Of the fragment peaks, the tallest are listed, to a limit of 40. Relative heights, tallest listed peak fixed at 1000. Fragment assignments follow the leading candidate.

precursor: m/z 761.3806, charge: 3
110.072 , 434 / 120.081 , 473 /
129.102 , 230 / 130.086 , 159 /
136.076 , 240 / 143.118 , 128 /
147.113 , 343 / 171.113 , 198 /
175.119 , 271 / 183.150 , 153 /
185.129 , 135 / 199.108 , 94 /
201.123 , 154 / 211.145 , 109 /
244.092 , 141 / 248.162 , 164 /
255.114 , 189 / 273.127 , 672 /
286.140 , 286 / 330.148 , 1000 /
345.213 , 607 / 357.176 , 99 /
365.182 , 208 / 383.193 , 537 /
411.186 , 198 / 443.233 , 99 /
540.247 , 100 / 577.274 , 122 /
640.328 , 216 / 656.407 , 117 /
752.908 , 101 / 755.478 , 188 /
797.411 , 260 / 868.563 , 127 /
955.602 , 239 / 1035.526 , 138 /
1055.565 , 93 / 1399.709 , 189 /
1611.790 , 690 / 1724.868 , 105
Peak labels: 330.15: b3, 1611.79: y15, 273.13: b2, 345.21: y3, 383.19: internal-LPDG, 120.08: F immonium, 110.07: H immonium, 147.11: y1, 286.14: internal-GLD, 797.41: y7, 129.10: y1-H2O, 171.11: internal-GL, 255.11: b2-H2O, 1399.71: y13, 248.16: y2, 130.09: y1-NH3, 183.15: internal-LP-CO, 1035.53: y9, 143.12: internal-GL-CO, 577.27: internal-PDGGHL, 211.15: internal-LP, 1724.87: y16, 540.25: b5-H2O, 443.23: b4, 199.11: internal-TP
Top hit: [Formyl]-IMGLDLPDGGHLTHGFFTPTK, 90%
Theoretical neutral mass: 2281.1201 Da; Precursor error: -0.1 ppm; Backbone bonds with an ion: 11 of 20; Neutral mass: 2281.120 Da; Order taken from the database: I1-M2, P7-D8, G9-L12, T13-H14, G15-T18

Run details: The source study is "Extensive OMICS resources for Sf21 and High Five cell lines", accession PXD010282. Organisms in this study: Spodoptera frugiperda and Trichoplusia ni. The peptides result from digestion with trypsin. Charge deconvolution was applied to those fragments whose charge was readable.